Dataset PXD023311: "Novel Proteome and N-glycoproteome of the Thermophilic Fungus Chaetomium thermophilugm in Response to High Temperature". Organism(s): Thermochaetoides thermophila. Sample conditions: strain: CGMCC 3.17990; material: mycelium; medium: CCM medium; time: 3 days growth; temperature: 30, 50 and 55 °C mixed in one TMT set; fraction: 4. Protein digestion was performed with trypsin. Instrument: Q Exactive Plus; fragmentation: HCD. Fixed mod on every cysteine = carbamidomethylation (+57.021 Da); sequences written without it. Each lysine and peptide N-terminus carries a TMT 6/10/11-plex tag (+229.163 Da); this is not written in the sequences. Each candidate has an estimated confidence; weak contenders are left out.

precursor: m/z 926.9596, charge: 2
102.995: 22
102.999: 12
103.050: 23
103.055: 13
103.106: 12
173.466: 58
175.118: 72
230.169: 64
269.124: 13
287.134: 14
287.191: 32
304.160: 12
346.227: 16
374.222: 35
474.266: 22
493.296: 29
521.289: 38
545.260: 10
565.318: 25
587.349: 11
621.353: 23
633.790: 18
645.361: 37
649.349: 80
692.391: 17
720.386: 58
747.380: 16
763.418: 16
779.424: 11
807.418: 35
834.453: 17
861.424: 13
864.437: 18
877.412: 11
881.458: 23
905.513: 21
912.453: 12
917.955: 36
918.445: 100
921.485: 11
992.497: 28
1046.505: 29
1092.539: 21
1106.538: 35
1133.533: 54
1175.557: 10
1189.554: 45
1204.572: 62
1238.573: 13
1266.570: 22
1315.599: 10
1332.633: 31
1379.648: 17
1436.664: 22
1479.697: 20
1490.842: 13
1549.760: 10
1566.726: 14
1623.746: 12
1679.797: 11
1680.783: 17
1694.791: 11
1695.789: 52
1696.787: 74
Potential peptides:
1. GSFQASGQNCIGIER	0.99
Molecular formula: C74[13C]4H126N23[15N]O26S
Calculated monoisotopic mass: 1851.9100 Da
Share of listed intensity explained: 64%
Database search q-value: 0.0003
Taxon: Chaetomium thermophilum
Neutral mass: 1851.905 Da
Order not shown by the fragments: none
Assigned peaks:
918.445,precursor-NH3 2+
649.349,b(4)
175.118,y(1)
230.169,cleaved tag
1204.572,y(11)
720.386,b(5)
1133.533,y(10)
521.289,b(3)
917.955,precursor-H2O 2+
807.418,b(6)
1106.538,b(9)
374.222,b(2)
287.191,b(1)
1332.633,y(12)
493.296,a(3)
1046.505,y(9)
992.497,b(8)
621.353,a(4)
474.266,y(4)
1266.570,b(10)
1436.664,b(12)
1479.697,y(13)
864.437,b(7)
692.391,a(5)
1379.648,b(11)
346.227,a(2)
747.380,y(6)
1566.726,y(14)
287.134,y(2)-NH3
861.424,y(7)
1238.573,a(10)
304.160,y(2)
587.349,y(5)
779.424,a(6)
1315.599,y(12)-NH3
1549.760,b(13)